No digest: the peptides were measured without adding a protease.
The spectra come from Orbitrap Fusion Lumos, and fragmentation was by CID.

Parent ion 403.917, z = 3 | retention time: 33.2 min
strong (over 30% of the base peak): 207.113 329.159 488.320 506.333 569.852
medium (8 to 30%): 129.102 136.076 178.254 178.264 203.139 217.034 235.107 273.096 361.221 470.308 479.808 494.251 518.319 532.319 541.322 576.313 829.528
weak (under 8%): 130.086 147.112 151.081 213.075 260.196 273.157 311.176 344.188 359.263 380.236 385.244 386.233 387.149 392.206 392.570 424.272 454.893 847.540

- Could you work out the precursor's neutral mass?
  1208.729 Da = 3 × (m/z − 1.00728).

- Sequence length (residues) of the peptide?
  10 residues long.

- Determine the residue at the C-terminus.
  Lysine (K)

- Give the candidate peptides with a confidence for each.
  AYKNVKFVLK
Estimated probability: 99%

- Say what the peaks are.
  y1-H2O = 129.10, y1-NH3 = 130.09, Y immonium = 136.08, y1 = 147.11, a2 = 207.11, b2 = 235.11, y2 = 260.20, y3 = 359.26, y9^3 = 380.24, y7^2 = 424.27, internal-KNVK = 470.31, y8-NH3^2 = 479.81, y8^2 = 488.32, y4 = 506.33, b9^2 = 532.32, y9^2 = 569.85, b5 = 576.31, y7 = 847.54